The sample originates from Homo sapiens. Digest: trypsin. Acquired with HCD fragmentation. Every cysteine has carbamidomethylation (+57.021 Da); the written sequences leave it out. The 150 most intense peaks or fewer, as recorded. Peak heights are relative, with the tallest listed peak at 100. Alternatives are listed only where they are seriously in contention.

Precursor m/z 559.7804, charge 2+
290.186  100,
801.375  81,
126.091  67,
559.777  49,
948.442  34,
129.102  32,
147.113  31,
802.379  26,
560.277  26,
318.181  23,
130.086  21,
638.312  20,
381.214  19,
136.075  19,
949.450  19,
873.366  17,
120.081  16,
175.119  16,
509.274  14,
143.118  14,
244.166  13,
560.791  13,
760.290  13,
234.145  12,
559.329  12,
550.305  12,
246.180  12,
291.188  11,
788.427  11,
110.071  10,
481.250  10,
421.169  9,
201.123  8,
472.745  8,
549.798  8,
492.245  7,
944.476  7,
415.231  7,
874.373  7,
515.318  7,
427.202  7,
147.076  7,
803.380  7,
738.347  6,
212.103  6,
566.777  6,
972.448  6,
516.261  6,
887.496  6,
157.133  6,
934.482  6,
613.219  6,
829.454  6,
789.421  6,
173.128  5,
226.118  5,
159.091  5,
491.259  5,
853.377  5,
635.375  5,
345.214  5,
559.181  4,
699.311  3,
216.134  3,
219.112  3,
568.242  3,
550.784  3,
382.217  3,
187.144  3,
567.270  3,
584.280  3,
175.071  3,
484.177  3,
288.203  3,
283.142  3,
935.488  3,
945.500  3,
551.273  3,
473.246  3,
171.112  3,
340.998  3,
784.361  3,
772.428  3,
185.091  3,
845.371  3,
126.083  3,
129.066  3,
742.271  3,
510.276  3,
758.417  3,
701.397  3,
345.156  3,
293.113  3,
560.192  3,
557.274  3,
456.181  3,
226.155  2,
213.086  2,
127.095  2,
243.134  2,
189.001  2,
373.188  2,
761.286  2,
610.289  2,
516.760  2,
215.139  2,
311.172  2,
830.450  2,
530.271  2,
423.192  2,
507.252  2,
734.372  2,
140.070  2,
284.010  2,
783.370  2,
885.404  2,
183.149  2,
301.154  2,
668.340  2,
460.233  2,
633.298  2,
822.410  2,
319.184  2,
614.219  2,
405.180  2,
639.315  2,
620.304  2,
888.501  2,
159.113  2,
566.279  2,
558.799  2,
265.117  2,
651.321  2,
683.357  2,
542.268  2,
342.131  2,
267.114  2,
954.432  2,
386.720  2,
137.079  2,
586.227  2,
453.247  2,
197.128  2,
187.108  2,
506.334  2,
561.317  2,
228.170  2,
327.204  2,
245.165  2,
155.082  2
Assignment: [Acetyl]-KFYEQFSK [99%]
PTMs: acetylation on the N-terminus
Precursor error: +1.6 ppm
Intensity explained: 57%
Bond coverage: 7 of 7
Protein: Heat shock protein HSP 90-alpha (HSP90AA1, P07900)
Protein positions: 436-443
Observed mass: 1117.546 Da
Assignments: imm. F (120.081), y1-H2O (129.102), y1-NH3 (130.086), imm. Y (136.075), imm. Y isotope (137.079), a1 (143.118), y1 (147.113), b1 (171.112), y2-H2O (216.134), y2 (234.145), internal-YE-CO (265.117), a2 (290.186), a2 isotope (291.188), internal-YE (293.113), b2-NH3 (301.154), b2 (318.181), b2 isotope (319.184), y3 (381.214), y3 isotope (382.217), internal-EQF (405.180), internal-YEQ (421.169), a3 (453.247), b3 (481.250), y4-H2O (491.259), y4-NH3 (492.245), y4 (509.274), y4 isotope (510.276), precursor-H2O++ (550.784), precursor-NH3++ (551.273), precursor++ (559.777), precursor++ isotope (560.277), internal-FYEQ (568.242), b4 (610.289), y5-H2O (620.304), y5 (638.312), y5 isotope (639.315), b5 (738.347), y6-H2O (783.370), y6-NH3 (784.361), y6 (801.375), y6 isotope (802.379), y6 2nd isotope (803.380), b6 (885.404), y7 (948.442), y7 isotope (949.450), b7-H2O (954.432), b7 (972.448)